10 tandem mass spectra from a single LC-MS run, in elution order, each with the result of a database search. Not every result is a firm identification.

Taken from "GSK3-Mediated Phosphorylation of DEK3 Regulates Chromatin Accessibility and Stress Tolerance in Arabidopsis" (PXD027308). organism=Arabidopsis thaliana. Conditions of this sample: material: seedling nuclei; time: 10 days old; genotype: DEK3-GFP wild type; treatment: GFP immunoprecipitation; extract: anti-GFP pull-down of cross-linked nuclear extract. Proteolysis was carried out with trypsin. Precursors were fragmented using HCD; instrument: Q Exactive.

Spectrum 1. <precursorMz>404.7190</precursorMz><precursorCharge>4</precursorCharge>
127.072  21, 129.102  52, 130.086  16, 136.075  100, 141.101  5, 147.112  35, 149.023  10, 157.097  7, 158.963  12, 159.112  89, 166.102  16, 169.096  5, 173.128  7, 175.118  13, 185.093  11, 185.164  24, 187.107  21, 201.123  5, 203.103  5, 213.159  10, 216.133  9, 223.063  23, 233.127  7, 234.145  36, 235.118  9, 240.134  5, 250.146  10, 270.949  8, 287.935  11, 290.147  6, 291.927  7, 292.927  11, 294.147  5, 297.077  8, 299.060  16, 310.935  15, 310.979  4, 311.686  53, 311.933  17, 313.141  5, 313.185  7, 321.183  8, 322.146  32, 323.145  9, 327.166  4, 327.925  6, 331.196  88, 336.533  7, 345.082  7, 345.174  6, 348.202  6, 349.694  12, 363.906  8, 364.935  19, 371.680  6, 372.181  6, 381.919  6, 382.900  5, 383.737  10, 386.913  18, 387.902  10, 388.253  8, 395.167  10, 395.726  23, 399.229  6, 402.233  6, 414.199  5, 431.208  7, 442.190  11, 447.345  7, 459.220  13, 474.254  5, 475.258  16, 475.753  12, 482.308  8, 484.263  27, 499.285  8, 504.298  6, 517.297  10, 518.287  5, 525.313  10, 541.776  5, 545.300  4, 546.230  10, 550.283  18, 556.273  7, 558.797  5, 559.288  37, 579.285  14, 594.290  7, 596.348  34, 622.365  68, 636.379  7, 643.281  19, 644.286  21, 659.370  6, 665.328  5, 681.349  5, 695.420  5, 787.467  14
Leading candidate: KSENPIK[Hex]ASPAPSK
Reliability: 60%
Other candidates: none
Interpreted peaks:
- 129.10: y1-H2O+
- 130.09: y1-NH3+
- 147.11: y1+
- 157.10: y3-H2O++
- 166.10: y3++
- 216.13: b2+
- 234.15: y2+
- 250.15: y5++
- 313.19: y3-H2O+
- 327.17: b3-H2O+
- 331.20: y3+
- 345.17: b3+
- 402.23: y4+
- 442.19: b4-NH3+
- 459.22: b4+
- 474.25: y8++
- 499.29: y5+
- 550.28: b9-H2O++
- 556.27: b5+
- 559.29: b9++

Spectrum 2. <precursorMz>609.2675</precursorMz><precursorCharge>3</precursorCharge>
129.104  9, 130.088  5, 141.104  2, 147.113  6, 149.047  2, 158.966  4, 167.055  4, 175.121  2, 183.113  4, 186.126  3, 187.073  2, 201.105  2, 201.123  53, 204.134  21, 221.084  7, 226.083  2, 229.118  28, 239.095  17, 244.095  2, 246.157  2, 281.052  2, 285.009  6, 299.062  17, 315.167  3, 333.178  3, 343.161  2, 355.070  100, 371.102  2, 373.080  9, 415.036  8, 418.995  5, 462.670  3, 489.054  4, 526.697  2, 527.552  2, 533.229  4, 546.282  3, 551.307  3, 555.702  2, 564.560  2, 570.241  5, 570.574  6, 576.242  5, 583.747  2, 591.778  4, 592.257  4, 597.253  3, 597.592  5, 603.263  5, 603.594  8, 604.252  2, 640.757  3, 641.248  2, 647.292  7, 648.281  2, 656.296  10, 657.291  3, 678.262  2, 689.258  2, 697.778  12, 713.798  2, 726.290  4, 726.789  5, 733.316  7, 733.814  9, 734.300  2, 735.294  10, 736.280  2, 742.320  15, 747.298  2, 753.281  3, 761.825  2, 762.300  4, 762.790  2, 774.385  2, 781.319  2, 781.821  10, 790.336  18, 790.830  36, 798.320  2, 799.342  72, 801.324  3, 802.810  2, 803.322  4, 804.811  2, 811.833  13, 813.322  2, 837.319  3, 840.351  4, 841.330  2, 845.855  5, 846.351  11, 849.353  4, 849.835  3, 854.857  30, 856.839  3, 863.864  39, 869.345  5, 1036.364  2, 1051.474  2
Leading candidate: VENGDENKQVENVEGK + a calcium ion in place of two protons (+37.947 Da) (site open)
Reliability: 90%
Other candidates: none
Interpreted peaks:
- 130.09: y1-NH3+
- 147.11: y1+
- 186.13: y2-H2O+
- 187.07: int(EG)
- 201.12: a2+
- 204.13: y2+
- 226.08: int(EN-H2O)
- 229.12: b2+
- 244.10: int(EN)
- 315.17: a3+
- 333.18: y3+
- 343.16: b3+
- 462.67: b8++
- 526.70: b9++
- 533.23: y14+++
- 576.24: y15+++
- 603.26: p-H2O+++
- 603.59: p-NH3+++
- 640.76: b11++
- 647.29: y11-H2O++
- 656.30: y11++
- 689.26: b12-NH3++
- 697.78: b12++
- 733.32: y13-H2O++
- 733.81: y13-NH3++
- 742.32: y13++
- 790.34: y14-H2O++
- 790.83: y14-NH3++
- 799.34: y14++
- 803.32: b14-NH3++
- 811.83: b14++
- 840.35: b15++
- 854.86: y15-H2O++
- 863.86: y15++

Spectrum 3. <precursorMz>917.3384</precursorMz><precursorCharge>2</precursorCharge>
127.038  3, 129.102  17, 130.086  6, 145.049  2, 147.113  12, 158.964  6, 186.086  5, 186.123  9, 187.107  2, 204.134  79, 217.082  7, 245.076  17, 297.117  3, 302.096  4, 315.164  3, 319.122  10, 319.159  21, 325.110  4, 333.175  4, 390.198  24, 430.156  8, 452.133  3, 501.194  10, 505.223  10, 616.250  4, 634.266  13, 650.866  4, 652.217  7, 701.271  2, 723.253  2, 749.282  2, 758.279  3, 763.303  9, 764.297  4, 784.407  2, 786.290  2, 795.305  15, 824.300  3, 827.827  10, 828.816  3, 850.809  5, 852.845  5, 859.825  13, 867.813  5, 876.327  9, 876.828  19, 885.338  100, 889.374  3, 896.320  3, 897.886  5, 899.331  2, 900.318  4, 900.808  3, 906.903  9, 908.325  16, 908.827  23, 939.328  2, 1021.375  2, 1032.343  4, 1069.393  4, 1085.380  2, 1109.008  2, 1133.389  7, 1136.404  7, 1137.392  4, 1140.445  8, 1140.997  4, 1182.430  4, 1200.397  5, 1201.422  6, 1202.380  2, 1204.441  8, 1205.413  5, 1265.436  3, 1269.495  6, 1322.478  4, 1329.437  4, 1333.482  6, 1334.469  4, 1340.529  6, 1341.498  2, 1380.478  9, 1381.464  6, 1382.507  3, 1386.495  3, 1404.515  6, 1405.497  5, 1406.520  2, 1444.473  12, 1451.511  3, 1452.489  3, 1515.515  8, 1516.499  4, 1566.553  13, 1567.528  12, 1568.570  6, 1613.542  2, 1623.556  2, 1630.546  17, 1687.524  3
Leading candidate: DEGQAEATNM[Oxidation]DEDADGK + a sodium ion in place of a proton (+21.982 Da) (site open)
Reliability: 90%
Other candidates: none
Interpreted peaks:
- 129.10: y1-H2O+
- 130.09: y1-NH3+
- 147.11: y1+
- 186.09: int(GQ)
- 186.12: y2-H2O+
- 187.11: y2-NH3+
- 204.13: y2+
- 217.08: a2+
- 245.08: b2+
- 302.10: b3+
- 319.16: y3+
- 390.20: y4+
- 430.16: b4+
- 501.19: b5+
- 505.22: y5+
- 616.25: y6-H2O+
- 634.27: y6+
- 652.22: b6+
- 723.25: b7+
- 758.28: y14-NH3++
- 763.30: y15-CH4SO++
- 786.29: y15-H2O++
- 795.31: y15++
- 824.30: b8+
- 827.83: y16-CH4SO++
- 850.81: y16-H2O++
- 859.83: y16++
- 885.34: p-CH4SO++
- 896.32: y8+
- 908.33: p-H2O++
- 908.83: p-NH3++
- 1021.38: b10-CH4SO+
- 1085.38: b10+
- 1136.40: b11-CH4SO+
- 1200.40: b11+
- 1329.44: b12+
- 1333.48: y12+
- 1380.48: b13-CH4SO+
- 1386.50: y13-H2O+
- 1404.52: y13+
- 1444.47: b13+
- 1451.51: b14-CH4SO+
- 1515.52: b14+
- 1623.56: b16-CH4SO+
- 1630.55: b15+

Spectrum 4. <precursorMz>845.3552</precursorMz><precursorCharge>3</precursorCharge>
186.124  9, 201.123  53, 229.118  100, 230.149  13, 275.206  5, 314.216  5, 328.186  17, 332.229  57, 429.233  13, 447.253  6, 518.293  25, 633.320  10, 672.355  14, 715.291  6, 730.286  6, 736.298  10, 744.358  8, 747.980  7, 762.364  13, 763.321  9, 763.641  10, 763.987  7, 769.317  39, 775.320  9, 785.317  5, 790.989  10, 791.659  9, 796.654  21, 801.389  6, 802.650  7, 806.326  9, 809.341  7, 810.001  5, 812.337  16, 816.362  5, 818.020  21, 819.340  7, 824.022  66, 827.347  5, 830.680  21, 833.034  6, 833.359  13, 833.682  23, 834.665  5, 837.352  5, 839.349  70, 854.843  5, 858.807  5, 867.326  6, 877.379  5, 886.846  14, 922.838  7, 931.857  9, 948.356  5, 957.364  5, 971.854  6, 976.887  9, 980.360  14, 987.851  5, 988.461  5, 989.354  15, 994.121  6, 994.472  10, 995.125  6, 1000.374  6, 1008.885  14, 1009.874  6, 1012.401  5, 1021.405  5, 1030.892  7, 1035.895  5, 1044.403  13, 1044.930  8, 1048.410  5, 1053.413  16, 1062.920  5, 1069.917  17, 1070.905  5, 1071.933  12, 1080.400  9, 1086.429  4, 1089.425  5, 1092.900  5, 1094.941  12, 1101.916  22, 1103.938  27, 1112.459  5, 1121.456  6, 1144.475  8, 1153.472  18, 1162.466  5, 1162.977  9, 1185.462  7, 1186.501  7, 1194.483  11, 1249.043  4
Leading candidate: no reliable match

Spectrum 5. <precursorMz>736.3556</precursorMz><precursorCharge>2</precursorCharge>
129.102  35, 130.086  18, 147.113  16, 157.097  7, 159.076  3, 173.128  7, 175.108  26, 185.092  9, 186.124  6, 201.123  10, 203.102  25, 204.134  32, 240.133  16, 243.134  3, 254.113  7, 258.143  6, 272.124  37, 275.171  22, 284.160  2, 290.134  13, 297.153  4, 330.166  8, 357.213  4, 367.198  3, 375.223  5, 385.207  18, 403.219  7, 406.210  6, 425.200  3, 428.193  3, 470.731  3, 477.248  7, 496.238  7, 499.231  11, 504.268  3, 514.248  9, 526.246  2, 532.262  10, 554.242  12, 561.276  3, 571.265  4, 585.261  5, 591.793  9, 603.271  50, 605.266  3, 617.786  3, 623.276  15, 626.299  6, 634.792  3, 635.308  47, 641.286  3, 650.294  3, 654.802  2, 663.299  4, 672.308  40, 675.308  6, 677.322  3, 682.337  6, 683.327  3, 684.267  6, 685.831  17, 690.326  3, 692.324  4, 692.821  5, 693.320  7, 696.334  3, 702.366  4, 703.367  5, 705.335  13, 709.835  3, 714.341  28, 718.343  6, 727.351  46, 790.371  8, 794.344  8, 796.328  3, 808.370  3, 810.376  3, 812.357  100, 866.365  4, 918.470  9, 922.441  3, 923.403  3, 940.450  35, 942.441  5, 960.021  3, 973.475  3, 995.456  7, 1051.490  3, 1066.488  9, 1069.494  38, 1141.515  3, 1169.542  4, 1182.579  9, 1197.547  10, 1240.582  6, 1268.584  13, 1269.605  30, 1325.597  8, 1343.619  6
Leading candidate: TTSLEKPSEAMAGK + a sodium ion in place of a proton (+21.982 Da) (site open)
Reliability: 90%
Other candidates: none
Interpreted peaks:
- 129.10: y1-H2O+
- 130.09: y1-NH3+
- 147.11: y1+
- 173.13: int(SL-CO)
- 175.11: a2+
- 185.09: b2-H2O+
- 186.12: y2-H2O+
- 201.12: int(SL)
- 203.10: b2+
- 204.13: y2+
- 258.14: y3-NH3+
- 272.12: b3-H2O+
- 275.17: y3+
- 290.13: b3+
- 375.22: a4+
- 385.21: b4-H2O+
- 403.22: b4+
- 406.21: y4+
- 425.20: b8-NH3++
- 477.25: y5+
- 526.25: y10-H2O++
- 554.24: b5+
- 591.79: y11++
- 626.30: y12-H2O++
- 634.79: b12++
- 635.31: y12++
- 663.30: b13++
- 675.31: y7-H2O+
- 677.32: y13-NH3++
- 682.34: b6+
- 685.83: y13++
- 693.32: y7+
- 727.35: p-H2O++
- 790.37: y8+
- 918.47: y9+
- 995.46: b9+
- 1051.49: y10-H2O+
- 1069.49: y10+
- 1169.54: a11+
- 1182.58: y11+
- 1197.55: b11+
- 1240.58: a12+
- 1268.58: b12+
- 1269.61: y12+
- 1325.60: b13+

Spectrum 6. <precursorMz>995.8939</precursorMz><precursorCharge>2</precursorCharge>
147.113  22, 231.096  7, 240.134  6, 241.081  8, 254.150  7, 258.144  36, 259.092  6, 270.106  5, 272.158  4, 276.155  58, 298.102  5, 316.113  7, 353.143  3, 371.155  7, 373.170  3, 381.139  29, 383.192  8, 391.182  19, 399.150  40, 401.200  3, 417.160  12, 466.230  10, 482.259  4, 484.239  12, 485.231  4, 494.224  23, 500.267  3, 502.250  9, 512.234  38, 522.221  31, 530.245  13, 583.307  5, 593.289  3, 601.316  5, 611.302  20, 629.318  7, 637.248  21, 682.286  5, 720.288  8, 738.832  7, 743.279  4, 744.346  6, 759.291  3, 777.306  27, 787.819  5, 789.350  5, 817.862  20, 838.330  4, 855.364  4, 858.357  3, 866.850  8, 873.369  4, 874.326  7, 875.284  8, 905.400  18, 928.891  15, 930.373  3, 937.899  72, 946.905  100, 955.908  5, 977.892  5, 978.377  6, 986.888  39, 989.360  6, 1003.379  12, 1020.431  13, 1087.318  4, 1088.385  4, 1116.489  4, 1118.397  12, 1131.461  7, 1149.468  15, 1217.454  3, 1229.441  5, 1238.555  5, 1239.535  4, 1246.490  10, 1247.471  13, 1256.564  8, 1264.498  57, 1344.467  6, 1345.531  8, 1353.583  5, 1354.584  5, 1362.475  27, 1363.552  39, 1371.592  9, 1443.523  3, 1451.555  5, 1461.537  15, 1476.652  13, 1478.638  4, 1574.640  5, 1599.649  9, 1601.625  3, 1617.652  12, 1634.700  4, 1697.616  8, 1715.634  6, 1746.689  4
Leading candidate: EEGTLVDEDKGT[Phospho]DMDEK
Reliability: 98%
Other candidates: none
Bonds covered: 14 of 16; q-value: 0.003; Residues the ladder does not order: G11-T12
Interpreted peaks:
- 147.11: y1+
- 231.10: a2+
- 241.08: b2-H2O+
- 254.15: int(GTL-H2O)
- 258.14: y2-H2O+
- 259.09: b2+
- 272.16: int(GTL)
- 276.16: y2+
- 298.10: b3-H2O+
- 316.11: b3+
- 373.17: y3-H2O+
- 391.18: y3+
- 399.15: b4-H2O+
- 401.20: int(EGTL)
- 417.16: b4+
- 502.25: a5+
- 512.23: b5-H2O+
- 522.22: y4+
- 530.25: b5+
- 601.32: a6+
- 611.30: b6-H2O+
- 629.32: b6+
- 637.25: y5+
- 682.29: y12-H3PO4++
- 720.29: y6-H3PO4+
- 738.83: y13-H3PO4++
- 744.35: b7+
- 777.31: y7-H3PO4+
- 787.82: y13++
- 789.35: y14-H3PO4++
- 817.86: y15-H3PO4++
- 855.36: b8-H2O+
- 866.85: y15++
- 875.28: y7+
- 905.40: y8-H3PO4+
- 946.91: p-H3PO4++
- 986.89: p-H2O++
- 1003.38: y8+
- 1020.43: y9-H3PO4+
- 1118.40: y9+
- 1149.47: y10-H3PO4+
- 1229.44: y10-H2O+
- 1256.56: b12-H3PO4+
- 1264.50: y11-H3PO4+
- 1344.47: y11-H2O+
- 1362.48: y11+
- 1363.55: y12-H3PO4+
- 1371.59: b13-H3PO4+
- 1443.52: y12-H2O+
- 1451.56: b13-H2O+
- 1461.54: y12+
- 1476.65: y13-H3PO4+
- 1574.64: y13+
- 1617.65: b15-H3PO4+
- 1697.62: b15-H2O+
- 1715.63: b15+
- 1746.69: b16-H3PO4+

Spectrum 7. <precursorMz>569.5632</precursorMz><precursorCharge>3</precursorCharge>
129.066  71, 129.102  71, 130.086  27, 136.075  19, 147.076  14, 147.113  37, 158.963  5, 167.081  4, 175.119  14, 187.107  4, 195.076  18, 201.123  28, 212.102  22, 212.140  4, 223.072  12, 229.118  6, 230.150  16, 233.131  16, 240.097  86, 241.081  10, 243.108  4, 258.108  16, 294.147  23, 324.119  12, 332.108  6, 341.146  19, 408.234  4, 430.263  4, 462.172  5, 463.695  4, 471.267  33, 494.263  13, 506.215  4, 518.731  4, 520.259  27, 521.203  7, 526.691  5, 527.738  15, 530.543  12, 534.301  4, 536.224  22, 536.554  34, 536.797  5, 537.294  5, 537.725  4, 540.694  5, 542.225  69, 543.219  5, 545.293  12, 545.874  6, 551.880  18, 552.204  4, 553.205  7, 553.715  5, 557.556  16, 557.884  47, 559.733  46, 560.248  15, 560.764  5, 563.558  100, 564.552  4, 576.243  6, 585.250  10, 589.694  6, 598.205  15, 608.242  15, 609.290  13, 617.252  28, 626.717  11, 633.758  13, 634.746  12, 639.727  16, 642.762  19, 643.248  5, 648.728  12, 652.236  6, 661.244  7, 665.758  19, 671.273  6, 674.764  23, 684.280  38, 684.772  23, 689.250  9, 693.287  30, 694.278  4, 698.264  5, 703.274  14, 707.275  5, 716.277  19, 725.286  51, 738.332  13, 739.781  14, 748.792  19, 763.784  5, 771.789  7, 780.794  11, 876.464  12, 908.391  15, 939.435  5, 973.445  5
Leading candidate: EQTDDGVSVEDTVM[Oxidation]K with a calcium ion in place of two protons (+37.947 Da); the site is not settled
Reliability: 90%
Other candidates: none
Interpreted peaks:
- 129.10: y1-H2O+
- 130.09: y1-NH3+
- 147.11: y1+
- 230.15: y2-CH4SO+
- 240.10: b2-H2O+
- 241.08: b2-NH3+
- 258.11: b2+
- 294.15: y2+
- 332.11: int(TDD)
- 341.15: b3-H2O+
- 430.26: y4-CH4SO+
- 494.26: y4+
- 527.74: y10-CH4SO++
- 545.29: y5-CH4SO+
- 559.73: y10++
- 563.56: p-H2O+++
- 585.25: y11-CH4SO++
- 608.24: y11-H2O++
- 609.29: y5+
- 617.25: y11++
- 642.76: y12-CH4SO++
- 665.76: y12-H2O++
- 674.76: y12++
- 693.29: y13-CH4SO++
- 716.28: y13-H2O++
- 725.29: y13++

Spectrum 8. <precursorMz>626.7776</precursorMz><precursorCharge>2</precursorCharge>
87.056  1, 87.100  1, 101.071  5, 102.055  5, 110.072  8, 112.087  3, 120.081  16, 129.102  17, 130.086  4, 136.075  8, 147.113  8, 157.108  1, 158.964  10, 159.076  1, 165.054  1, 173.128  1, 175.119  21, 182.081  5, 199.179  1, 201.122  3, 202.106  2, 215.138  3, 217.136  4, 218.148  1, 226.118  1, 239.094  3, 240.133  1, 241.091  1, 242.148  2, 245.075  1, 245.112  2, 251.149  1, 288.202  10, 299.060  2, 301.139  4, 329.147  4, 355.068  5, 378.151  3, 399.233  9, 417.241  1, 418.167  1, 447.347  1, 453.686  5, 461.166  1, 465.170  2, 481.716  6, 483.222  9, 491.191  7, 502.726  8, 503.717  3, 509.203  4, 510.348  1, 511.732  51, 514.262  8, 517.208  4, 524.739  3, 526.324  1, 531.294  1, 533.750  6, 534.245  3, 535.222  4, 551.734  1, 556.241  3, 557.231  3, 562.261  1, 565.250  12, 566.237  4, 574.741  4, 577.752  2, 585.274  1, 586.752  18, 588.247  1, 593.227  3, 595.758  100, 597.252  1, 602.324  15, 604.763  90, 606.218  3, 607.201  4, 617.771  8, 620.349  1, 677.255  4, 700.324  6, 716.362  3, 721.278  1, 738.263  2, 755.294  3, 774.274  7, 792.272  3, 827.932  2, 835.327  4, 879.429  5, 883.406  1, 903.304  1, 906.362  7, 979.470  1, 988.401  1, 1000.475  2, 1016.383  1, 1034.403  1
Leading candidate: ADTPIDANEIR with a calcium ion in place of two protons (+37.947 Da) (unlocalised)
Reliability: 90%
Other candidates: none
Interpreted peaks:
- 87.06: immonium N
- 102.06: immonium E
- 112.09: immonium R-NH3
- 157.11: y1-H2O+
- 159.08: a2+
- 175.12: y1+
- 288.20: y2+
- 378.15: y6++
- 399.23: y3-H2O+
- 417.24: y3+
- 483.22: y8++
- 514.26: y4-NH3+
- 524.74: y9-H2O++
- 531.29: y4+
- 533.75: y9++
- 602.32: y5+
- 617.77: p-H2O++
- 738.26: y6-NH3+
- 755.29: y6+

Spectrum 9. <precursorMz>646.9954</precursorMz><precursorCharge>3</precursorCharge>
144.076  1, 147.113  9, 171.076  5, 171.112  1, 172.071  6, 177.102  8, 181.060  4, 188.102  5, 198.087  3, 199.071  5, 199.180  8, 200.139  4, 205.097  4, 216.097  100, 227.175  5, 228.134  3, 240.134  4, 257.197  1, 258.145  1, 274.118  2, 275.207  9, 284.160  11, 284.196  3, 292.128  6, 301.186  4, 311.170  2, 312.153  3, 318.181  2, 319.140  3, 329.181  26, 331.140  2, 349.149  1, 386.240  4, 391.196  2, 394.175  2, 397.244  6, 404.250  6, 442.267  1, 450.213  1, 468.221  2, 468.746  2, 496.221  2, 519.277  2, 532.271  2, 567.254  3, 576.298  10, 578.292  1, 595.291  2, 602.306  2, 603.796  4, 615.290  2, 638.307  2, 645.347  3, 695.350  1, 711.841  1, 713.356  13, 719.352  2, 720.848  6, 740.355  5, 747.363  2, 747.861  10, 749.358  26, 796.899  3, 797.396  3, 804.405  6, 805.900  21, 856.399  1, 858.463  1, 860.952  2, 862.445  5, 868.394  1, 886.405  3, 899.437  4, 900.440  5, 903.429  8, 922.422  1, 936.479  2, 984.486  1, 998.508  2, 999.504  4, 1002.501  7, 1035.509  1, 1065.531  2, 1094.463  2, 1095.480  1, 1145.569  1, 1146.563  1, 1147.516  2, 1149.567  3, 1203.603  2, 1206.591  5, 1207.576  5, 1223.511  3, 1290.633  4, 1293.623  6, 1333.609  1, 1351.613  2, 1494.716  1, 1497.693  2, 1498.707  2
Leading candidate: TNILGFSGFVW[Trp->Kynurenin]HGDEKK
Reliability: 90%
Other candidates: none
Bonds covered: 15 of 16; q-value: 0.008; Residues the ladder does not order: T1-N2
Interpreted peaks:
- 147.11: y1+
- 171.11: int(LG)
- 177.10: int(GF-CO)
- 188.10: a2+
- 198.09: b2-H2O+
- 199.07: b2-NH3+
- 199.18: int(IL-CO)
- 200.14: int(NI-CO)
- 205.10: int(GF)
- 216.10: b2+
- 227.18: int(IL)
- 228.13: int(NI)
- 240.13: int(EK-H2O)
- 257.20: y2-H2O+
- 258.15: int(EK)
- 274.12: int(GFS-H2O)
- 275.21: y2+
- 284.20: int(ILG)
- 292.13: int(GFS)
- 301.19: a3+
- 311.17: b3-H2O+
- 312.15: b3-NH3+
- 318.18: int(LGF)
- 329.18: b3+
- 349.15: int(GFSG)
- 386.24: y3-H2O+
- 391.20: int(SGFV)
- 404.25: y3+
- 442.27: b4+
- 519.28: y4+
- 576.30: y5+
- 595.29: y10-NH3++
- 603.80: y10++
- 638.31: y11-H2O++
- 695.35: y6-H2O+
- 711.84: y12-H2O++
- 713.36: y6+
- 720.85: y12++
- 740.36: y13-H2O++
- 749.36: y13++
- 796.90: y14-H2O++
- 797.40: y14-H2O++ 13C
- 805.90: y14++
- 862.45: y15++
- 886.41: y7-NH3+
- 903.43: y7+
- 984.49: y8-H2O+
- 1002.50: y8+
- 1149.57: y9+
- 1206.59: y10+
- 1293.62: y11+

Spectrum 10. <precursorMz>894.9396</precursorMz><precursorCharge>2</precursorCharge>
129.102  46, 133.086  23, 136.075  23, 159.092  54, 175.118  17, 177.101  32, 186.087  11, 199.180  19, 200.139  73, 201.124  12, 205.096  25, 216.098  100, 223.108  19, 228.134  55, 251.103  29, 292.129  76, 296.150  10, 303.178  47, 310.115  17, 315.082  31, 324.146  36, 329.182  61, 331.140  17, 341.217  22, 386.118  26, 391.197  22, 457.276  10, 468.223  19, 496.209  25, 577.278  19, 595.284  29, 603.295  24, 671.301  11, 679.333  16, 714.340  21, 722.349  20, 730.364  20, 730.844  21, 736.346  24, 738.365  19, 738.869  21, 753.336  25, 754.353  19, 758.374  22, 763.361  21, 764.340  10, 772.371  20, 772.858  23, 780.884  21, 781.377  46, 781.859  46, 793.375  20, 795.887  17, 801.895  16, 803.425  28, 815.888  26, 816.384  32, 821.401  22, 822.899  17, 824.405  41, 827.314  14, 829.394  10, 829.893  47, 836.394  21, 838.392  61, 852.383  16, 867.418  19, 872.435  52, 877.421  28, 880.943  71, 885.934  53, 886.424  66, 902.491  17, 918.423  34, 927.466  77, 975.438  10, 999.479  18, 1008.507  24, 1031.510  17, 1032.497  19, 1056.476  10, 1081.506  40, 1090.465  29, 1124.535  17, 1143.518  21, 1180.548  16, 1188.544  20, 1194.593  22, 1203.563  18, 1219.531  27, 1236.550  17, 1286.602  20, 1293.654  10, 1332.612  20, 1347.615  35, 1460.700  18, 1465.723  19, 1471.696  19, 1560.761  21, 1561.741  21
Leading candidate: unidentified